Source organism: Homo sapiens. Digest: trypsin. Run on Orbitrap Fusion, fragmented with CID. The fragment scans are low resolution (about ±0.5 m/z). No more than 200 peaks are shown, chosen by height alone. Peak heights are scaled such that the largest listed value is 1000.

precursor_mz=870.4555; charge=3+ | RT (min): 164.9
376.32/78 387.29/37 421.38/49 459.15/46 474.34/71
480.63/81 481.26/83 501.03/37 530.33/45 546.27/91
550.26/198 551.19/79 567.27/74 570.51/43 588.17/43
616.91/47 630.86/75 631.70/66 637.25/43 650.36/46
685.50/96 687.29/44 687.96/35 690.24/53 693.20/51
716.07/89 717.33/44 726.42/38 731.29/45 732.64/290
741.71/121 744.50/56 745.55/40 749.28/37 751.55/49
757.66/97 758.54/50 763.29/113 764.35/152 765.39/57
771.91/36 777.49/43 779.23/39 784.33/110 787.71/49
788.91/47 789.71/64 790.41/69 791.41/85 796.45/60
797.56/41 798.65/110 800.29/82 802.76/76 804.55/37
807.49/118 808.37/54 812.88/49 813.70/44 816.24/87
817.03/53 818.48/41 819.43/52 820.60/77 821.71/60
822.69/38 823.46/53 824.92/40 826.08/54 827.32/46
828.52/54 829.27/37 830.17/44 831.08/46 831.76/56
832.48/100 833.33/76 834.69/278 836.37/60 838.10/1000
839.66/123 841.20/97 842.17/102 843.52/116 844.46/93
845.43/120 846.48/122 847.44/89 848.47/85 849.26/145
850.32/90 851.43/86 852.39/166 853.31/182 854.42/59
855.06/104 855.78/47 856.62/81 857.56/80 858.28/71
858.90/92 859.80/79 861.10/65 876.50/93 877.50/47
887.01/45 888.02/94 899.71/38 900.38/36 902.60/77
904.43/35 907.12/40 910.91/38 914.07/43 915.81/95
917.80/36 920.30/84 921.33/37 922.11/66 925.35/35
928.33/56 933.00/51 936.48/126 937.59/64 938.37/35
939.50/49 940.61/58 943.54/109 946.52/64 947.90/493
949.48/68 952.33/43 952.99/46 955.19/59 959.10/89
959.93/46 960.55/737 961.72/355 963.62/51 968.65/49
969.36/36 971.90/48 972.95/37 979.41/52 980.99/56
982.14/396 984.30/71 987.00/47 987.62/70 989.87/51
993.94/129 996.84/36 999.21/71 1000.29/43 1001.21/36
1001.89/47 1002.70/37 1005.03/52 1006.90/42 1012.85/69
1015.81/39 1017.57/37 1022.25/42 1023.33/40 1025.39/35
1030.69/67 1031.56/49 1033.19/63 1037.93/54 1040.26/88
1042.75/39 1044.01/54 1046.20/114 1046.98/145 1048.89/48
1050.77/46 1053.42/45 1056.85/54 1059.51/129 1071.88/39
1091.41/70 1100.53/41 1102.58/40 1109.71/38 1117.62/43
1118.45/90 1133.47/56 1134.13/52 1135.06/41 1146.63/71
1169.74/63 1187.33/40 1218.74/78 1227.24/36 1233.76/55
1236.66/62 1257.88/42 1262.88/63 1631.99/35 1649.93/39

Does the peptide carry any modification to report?
Yes, the peptide bears a TMT 6/10/11-plex tag on the N-terminus.

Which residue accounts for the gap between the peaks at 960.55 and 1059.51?
Taking the difference yields 98.96, in agreement with valine (V), residue mass 99.07.

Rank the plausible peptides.
1. [TMT6plex]-AWYLIAWENSSVPVAFSHFR (99%)

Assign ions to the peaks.
y4 546.27 | b3 650.36 | b10(2+) 732.64 | b4 763.29 | y6 764.35 | y6+i 765.39 | y7-H2O 845.43 | y7-NH3 846.48 | b5 876.50 | b5+i 877.50 | y8-NH3 943.54 | b15(2+) 959.10 | y8 960.55 | y8+i 961.72 | y9 1059.51

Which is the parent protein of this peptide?
N-alpha-acetyltransferase 40 (NAA40, Q86UY6), residues 106 to 125.

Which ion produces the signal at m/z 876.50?
m/z 876.50 is due to b5, that is, the first 5 residues (AWYLI), charge 1+.

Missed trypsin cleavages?
There are none.